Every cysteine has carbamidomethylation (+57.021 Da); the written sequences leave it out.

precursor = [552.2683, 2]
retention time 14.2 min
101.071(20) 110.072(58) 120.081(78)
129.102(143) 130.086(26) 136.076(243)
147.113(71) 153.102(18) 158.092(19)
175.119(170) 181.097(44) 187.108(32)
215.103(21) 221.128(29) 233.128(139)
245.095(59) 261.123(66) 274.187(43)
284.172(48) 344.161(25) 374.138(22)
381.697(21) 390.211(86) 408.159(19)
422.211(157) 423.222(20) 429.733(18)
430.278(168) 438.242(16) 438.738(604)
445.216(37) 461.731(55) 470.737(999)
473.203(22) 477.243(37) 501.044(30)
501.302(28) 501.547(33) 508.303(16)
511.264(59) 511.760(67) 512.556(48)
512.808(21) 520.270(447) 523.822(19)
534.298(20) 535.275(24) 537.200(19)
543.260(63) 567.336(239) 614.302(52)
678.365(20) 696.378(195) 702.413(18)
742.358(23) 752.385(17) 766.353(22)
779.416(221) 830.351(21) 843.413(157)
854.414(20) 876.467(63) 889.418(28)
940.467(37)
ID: YPM[Oxidation]EHGVVR
Estimated probability: 0.99
Mods: oxidation on M3
Molecular formula: C48H74N14O14S
Theoretical neutral mass: 1102.5230 Da
Bonds covered: 7 of 8
Protein match: Beta-centractin (Actr1b, Q8R5C5)
Residues the ladder does not order: G6-V7
Assignments: 110.072 is Imm-H, 136.076 is Imm-Y, 158.092 is y1-NH3, 175.119 is y1, 233.128 is a2, 245.095 is internal-PM[Oxidation], 261.123 is b2, 274.187 is y2, 284.172 is y5²⁺, 344.161 is b3-CH4SO, 374.138 is internal-PM[Oxidation]E, 390.211 is y7-CH4SO²⁺, 408.159 is b3, 422.211 is y7²⁺, 430.278 is y4, 438.738 is y8-CH4SO²⁺, 461.731 is y8-H2O²⁺, 470.737 is y8²⁺, 473.203 is b4-CH4SO, 520.270 is p-CH4SO²⁺, 537.200 is b4, 543.260 is p-H2O²⁺, 567.336 is y5, 678.365 is y6-H2O, 696.378 is y6, 766.353 is b7-CH4SO, 779.416 is y7-CH4SO, 830.351 is b7, 843.413 is y7, 876.467 is y8-CH4SO, 940.467 is y8

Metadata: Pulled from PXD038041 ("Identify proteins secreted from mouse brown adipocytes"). Sample source (organism): Mus musculus. The sample: strain: immortalized brown preadipocytes; material: conditioned medium of differentiated brown adipocytes; medium: serum-free medium, 24 h; extract: 3-kDa concentrated secreted proteins, in-gel tryptic digest. Digestion was done with trypsin. The instrument was Q Exactive.